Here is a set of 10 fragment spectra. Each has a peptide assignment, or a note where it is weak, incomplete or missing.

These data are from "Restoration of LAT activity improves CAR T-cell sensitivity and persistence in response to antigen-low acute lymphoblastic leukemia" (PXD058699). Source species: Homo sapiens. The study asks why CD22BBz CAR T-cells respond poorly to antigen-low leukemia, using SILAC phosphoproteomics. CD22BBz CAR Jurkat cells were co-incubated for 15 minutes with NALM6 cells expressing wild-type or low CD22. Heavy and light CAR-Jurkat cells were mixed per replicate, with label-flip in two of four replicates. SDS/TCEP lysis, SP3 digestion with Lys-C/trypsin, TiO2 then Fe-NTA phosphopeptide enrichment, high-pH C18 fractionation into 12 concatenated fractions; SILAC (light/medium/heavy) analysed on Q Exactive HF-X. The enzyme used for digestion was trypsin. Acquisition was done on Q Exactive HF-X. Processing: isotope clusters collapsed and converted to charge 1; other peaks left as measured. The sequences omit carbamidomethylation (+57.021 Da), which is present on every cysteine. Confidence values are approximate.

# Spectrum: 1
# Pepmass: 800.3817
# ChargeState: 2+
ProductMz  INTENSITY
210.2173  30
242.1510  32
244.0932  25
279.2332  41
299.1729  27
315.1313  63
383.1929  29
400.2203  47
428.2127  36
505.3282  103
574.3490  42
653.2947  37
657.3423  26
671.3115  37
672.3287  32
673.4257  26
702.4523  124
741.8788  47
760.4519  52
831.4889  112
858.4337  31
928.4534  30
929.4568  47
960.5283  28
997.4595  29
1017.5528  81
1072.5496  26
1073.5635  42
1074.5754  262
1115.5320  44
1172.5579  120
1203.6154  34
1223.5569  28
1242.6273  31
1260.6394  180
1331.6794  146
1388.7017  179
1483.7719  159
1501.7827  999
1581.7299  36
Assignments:
1172.56: y9
244.09: b2
315.13: b3
428.21: b4
1074.58: y9-H3PO4
400.22: a4
Candidates, best first:
  NEAIVM(ox)KEAS(ph)RQK (confidence 90%)
Bonds covered: 3 of 12
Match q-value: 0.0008
Protein's organism: Homo sapiens
Neutral mass: 1598.749 Da
Order taken from the database: N1-E2, V5-K13

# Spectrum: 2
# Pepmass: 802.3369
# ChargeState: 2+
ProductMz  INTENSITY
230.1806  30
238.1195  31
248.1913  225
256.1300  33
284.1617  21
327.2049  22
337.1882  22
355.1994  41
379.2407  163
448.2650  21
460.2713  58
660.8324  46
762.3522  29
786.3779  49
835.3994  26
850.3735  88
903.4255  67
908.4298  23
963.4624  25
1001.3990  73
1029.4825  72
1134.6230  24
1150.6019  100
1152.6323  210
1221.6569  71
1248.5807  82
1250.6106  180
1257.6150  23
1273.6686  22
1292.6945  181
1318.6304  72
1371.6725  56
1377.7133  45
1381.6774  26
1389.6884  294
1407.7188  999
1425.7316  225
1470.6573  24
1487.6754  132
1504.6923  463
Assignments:
850.37: y7
963.46: y8
786.38: y7-CH4SO
Candidates, best first:
  S(ph)ESSGILPNTTDM(ox)R (confidence 30%)
  SESS(ph)GILPNTTDM(ox)R (confidence 15%)
  SES(ph)SGILPNTTDM(ox)R (confidence 10%)
  something else (confidence 45%)
Neutral mass: 1602.659 Da

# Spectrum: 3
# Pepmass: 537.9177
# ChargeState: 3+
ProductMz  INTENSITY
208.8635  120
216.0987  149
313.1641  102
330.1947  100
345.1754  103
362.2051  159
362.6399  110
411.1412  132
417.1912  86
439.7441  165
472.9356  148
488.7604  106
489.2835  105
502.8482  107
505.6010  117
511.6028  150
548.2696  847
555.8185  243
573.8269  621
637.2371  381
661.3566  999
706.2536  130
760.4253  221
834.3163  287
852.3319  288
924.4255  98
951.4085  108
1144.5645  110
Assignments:
362.21: y3
548.27: y5
661.36: y6
760.43: y7
411.14: b3
637.24: b5
362.64: b6++
852.33: b7
951.41: b8
345.18: y3-NH3
313.16: b3-H3PO4
706.25: b6-H2O
834.32: b7-H2O
216.10: int SQ
Candidates, best first:
  SRS(ph)PESQVIGENTK (confidence 90%)
  S(ph)RSPESQVIGENTK (confidence 10%)
Bonds covered: 7 of 13
Protein's organism: Homo sapiens
Neutral mass: 1610.731 Da
Order taken from the database: S1-S3, P4-E5, G10-E11, N12-K14

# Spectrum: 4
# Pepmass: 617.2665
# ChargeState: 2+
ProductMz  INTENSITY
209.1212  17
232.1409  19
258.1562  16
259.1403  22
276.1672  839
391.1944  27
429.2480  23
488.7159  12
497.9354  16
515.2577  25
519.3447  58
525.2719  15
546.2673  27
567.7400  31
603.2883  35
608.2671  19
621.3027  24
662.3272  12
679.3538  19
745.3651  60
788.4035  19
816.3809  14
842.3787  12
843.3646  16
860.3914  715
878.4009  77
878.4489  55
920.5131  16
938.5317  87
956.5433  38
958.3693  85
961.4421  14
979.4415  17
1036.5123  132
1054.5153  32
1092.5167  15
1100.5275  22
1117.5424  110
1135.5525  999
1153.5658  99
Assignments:
276.17: y2
391.19: y3
488.72: y7++
515.26: b5
662.33: b6
958.37: b8
258.16: y2-H2O
259.14: y2-NH3
621.30: y5-H3PO4
878.45: y7-H3PO4
745.37: b7-H3PO4
860.39: b8-H3PO4
961.44: b9-H3PO4
608.27: precursor-H2O++
Candidates, best first:
  AGETRFT(ph)DTR (confidence 99%)
Bonds covered: 5 of 9
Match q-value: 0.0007
Protein's organism: Homo sapiens
Neutral mass: 1232.518 Da
Order taken from the database: A1-E3, T4-R5, T9-R10

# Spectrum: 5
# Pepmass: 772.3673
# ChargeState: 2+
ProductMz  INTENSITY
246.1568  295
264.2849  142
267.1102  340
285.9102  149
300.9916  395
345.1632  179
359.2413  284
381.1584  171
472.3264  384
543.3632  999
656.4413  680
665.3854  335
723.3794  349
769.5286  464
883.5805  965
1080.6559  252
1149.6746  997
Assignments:
246.16: y2
359.24: y3
472.33: y4
543.36: y5
656.44: y6
769.53: y7
883.58: y8
1080.66: y10-H3PO4
723.38: precursor-H3PO4++
Candidates, best first:
  T(ph)PSS(ph)QNLLALLAR (confidence 65%)
  TPS(ph)S(ph)QNLLALLAR (confidence 20%)
  T(ph)PS(ph)SQNLLALLAR (confidence 10%)
Protein's organism: Homo sapiens
Neutral mass: 1542.720 Da

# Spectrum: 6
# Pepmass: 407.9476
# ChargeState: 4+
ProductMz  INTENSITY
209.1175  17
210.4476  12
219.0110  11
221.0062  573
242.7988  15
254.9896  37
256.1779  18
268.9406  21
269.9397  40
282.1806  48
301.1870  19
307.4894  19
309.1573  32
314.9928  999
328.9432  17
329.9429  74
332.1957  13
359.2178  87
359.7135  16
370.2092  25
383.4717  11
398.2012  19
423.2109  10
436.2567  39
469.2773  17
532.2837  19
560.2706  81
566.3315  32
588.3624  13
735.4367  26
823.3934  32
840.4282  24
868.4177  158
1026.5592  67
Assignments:
301.19: y3
423.21: b3
560.27: b4
868.42: b7
370.21: y4-H3PO4
469.28: y5-H3PO4
566.33: y6-H3PO4
332.20: y7-H3PO4++
840.43: a7
Candidates, best first:
  RHEHPPNPPVS(ph)PGK (confidence 90%)
Bonds covered: 4 of 13
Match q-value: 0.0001
Protein's organism: Homo sapiens
Neutral mass: 1627.761 Da
Order taken from the database: R1-E3, P5-N7, P8-S11, P12-K14

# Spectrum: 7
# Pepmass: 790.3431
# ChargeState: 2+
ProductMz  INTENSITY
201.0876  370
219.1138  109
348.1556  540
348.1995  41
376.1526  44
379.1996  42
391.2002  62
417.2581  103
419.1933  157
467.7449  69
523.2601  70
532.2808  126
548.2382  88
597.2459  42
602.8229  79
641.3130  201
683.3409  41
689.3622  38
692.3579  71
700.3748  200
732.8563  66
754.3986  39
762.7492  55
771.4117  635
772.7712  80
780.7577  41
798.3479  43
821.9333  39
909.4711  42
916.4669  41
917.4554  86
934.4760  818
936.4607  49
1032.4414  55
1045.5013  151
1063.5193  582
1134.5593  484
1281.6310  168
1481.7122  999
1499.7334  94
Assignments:
417.26: y3
532.28: y4
798.35: y6
1032.44: y8
201.09: b2
348.16: b3
419.19: b4
548.24: b5
700.37: y6-H3PO4
771.41: y7-H3PO4
934.48: y8-H3PO4
467.74: y8-H3PO4++
1063.52: y9-H3PO4
1134.56: y10-H3PO4
1281.63: y11-H3PO4
641.31: y11-H3PO4++
391.20: a4
219.11: int FA
Candidates, best first:
  AEFAEYAS(ph)VDRNK (confidence 99%)
Bonds covered: 7 of 12
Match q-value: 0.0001
Protein's organism: Homo sapiens
Neutral mass: 1578.672 Da
Order taken from the database: A1-E2, Y6-A7, S8-V9, R11-K13

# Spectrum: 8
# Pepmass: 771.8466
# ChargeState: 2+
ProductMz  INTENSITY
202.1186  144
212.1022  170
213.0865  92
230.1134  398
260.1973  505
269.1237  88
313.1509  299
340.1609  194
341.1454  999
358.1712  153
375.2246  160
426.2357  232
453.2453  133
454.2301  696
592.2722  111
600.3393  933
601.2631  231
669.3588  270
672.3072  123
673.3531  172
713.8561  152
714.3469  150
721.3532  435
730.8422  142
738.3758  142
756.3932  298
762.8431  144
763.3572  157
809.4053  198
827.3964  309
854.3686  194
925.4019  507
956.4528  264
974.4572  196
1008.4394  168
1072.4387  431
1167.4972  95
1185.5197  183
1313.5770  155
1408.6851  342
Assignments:
260.20: y2
375.22: y3
600.34: y5
854.37: y7
925.40: y8
1072.44: y9
1185.52: y10
1313.58: y12
230.11: b2
358.17: b4
669.36: y6-H3PO4
756.39: y7-H3PO4
974.46: y9-H3PO4
1008.44: y9-CH4SO
1167.50: y10-H2O
212.10: b2-H2O
213.09: b2-NH3
269.12: b3-H2O
340.16: b4-H2O
341.15: b4-NH3
453.25: b5-H2O
454.23: b5-NH3
601.26: b6-NH3
672.31: b7-NH3
202.12: a2
762.84: precursor-H2O++
Candidates, best first:
  QTGALM(ox)ASS(ph)PQDIK (confidence 98%)
Bonds covered: 8 of 13
Protein's organism: Homo sapiens
Neutral mass: 1541.679 Da
Order taken from the database: Q1-T2, G3-A4, S8-S9, P10-Q11, I13-K14

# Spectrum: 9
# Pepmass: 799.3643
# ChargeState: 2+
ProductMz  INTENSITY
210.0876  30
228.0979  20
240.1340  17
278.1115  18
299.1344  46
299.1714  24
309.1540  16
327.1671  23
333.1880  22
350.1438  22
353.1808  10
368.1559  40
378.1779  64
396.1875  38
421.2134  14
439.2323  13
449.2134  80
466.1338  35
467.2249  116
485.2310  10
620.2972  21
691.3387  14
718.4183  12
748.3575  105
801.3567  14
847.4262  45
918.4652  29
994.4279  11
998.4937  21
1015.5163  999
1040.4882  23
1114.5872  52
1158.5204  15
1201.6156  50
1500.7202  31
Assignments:
333.19: y3
620.30: y6
691.34: y7
748.36: y8
847.43: y9
918.47: y10
1015.52: y11
1114.59: y12
1201.62: y13
998.49: y11-NH3
228.10: b3-H3PO4
299.13: b4-H3PO4
466.13: b5-H2O
485.23: b6-H3PO4
299.17: int AVGA
Candidates, best first:
  ASS(ph)ASVPAVGASAEGTR (confidence 55%)
  AS(ph)SASVPAVGASAEGTR (confidence 45%)
Protein's organism: Homo sapiens
Neutral mass: 1596.714 Da

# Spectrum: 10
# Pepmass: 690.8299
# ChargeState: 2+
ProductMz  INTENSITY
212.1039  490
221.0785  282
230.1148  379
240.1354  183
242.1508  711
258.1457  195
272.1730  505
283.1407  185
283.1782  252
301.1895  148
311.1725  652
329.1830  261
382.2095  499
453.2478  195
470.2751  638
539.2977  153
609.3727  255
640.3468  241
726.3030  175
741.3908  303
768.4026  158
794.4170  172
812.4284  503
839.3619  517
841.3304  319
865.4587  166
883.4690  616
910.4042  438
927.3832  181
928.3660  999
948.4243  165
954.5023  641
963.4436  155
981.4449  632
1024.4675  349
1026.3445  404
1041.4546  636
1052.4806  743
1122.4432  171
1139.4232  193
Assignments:
272.17: y2
470.28: y4
839.36: y7
910.40: y8
981.44: y9
1052.48: y10
230.11: b3
329.18: b4
539.30: y5-H3PO4
640.35: y6-H3PO4
741.39: y7-H3PO4
812.43: y8-H3PO4
883.47: y9-H3PO4
954.50: y10-H3PO4
212.10: b3-H2O
311.17: b4-H2O
382.21: b5-H2O
453.25: b6-H2O
301.19: a4
240.14: int ASV-H2O
242.15: int VAA
258.15: int ASV
Candidates, best first:
  AASVAAATTS(ph)PTPR (confidence 95%)
Bonds covered: 7 of 13
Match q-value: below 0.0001
Protein's organism: Homo sapiens
Neutral mass: 1379.645 Da
Order taken from the database: A1-S3, T8-S10, P11-T12, P13-R14